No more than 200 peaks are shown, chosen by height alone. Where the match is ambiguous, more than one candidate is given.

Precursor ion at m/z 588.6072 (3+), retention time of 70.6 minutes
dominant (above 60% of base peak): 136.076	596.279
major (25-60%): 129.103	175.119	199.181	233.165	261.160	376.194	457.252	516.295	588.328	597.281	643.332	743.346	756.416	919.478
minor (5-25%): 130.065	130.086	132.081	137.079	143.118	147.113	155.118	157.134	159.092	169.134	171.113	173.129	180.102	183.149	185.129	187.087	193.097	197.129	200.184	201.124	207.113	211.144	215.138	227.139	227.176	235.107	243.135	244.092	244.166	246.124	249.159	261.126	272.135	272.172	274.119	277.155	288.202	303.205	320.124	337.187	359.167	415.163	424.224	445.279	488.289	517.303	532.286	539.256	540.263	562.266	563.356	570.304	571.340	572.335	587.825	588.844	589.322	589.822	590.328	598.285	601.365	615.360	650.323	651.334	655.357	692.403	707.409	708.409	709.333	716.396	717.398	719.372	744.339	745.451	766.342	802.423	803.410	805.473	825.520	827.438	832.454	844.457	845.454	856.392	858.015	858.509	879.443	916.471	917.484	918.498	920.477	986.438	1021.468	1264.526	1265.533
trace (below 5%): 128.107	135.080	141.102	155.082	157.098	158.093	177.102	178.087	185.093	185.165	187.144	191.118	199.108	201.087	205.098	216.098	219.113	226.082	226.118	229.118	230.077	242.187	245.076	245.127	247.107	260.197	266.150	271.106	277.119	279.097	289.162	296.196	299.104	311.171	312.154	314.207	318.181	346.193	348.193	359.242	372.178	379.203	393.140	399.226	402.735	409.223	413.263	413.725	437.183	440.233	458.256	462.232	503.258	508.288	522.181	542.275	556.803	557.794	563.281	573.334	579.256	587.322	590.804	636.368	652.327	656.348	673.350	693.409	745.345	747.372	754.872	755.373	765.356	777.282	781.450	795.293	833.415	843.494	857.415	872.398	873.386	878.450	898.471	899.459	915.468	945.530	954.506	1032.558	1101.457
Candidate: LISWYDNEFGYSNR
Estimated confidence: 99%
Other contenders: none
Modified residues: none
Formula: C81H110N20O25
Theoretical neutral mass: 1762.7951 Da
Protein: Glyceraldehyde-3-phosphate dehydrogenase (GAPDH, P04406)
Protein's organism: Homo sapiens
Precursor neutral mass: 1762.800 Da
What each peak is:
136.076 imm(Y)
137.079 imm(Y) iso1
158.093 y1-NH3
159.092 imm(W)
175.119 y1
199.181 a2
200.184 a2 iso1
227.176 b2
261.126 y4-H2O++
272.135 y2-NH3
289.162 y2
296.196 b3-H2O
314.207 b3
359.167 y3-NH3
372.178 y6++
376.194 y3
393.140 int(YDN)
437.183 int(SWY)
522.181 int(YDNE)
539.256 y4
540.263 y4 iso1
579.256 y5-NH3
596.279 y5
597.281 y5 iso1
598.285 y5 iso2
743.346 y6
872.398 y7
986.438 y8
1021.468 b8
1101.457 y9
1264.526 y10
1265.533 y10 iso1

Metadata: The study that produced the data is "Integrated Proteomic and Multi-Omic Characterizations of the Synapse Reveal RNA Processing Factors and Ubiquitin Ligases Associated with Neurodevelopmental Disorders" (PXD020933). Species listed for the study: Homo sapiens and Mus musculus. The sample: strain: hiPSC-derived induced neurons; material: induced neurons; time: 3 weeks; extract: postsynaptic density fraction. Digestion: trypsin. The fragmentation method was HCD, and the measurements were made on Q Exactive.